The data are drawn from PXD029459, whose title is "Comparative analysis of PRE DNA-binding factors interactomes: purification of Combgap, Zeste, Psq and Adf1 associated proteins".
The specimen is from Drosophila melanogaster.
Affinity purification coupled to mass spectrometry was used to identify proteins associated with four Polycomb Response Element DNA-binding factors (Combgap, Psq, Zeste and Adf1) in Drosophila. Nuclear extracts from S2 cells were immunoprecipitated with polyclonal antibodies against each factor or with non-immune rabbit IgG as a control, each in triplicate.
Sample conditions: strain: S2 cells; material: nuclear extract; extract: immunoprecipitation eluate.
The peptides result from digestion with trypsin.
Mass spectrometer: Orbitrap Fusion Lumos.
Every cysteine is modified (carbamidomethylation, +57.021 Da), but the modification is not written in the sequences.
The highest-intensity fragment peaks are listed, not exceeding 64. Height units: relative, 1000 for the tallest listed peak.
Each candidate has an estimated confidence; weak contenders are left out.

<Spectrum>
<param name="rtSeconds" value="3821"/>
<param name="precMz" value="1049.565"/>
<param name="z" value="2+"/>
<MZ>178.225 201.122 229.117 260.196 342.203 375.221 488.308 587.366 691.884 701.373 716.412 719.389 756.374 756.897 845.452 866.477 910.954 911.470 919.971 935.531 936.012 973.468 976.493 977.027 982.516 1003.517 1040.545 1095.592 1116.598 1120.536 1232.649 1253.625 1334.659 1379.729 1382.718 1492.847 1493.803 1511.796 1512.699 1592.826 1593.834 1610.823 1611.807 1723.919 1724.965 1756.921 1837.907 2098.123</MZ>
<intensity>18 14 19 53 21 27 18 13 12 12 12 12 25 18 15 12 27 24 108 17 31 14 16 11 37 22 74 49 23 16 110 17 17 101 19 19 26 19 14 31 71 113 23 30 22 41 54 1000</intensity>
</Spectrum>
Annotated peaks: a2 (201.122); b2 (229.117); y2 (260.196); b3 (342.203); y3 (375.221); y4 (488.308); y5 (587.366); b6-18 (701.373); y6 (716.412); b6 (719.389); b12^2 (756.374); y7 (845.452); b7 (866.477); b15-18^2 (910.954); b15^2 (919.971); b16^2 (976.493); y8 (982.516); b8 (1003.517); precursor-18^2 (1040.545); y9 (1095.592); b9 (1116.598); y10 (1232.649); y11 (1379.729); b11 (1382.718); b13-18 (1592.826); y13 (1593.834); b13 (1610.823); b14 (1723.919); y14 (1756.921); precursor (2098.123)
Match: EVLYTLFHLHEEVIDIK
Posterior probability: 0.99
Modified residues: none
Chemical formula: C99H152N22O28
Backbone bonds with an ion: 14 of 16
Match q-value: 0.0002
From protein: Regulatory protein zeste (z, P09956)
Protein positions: 62-78
Organism: Drosophila melanogaster
Measured neutral mass: 2097.115 Da
Residues whose order the peaks leave open: E1-V2, T5-L6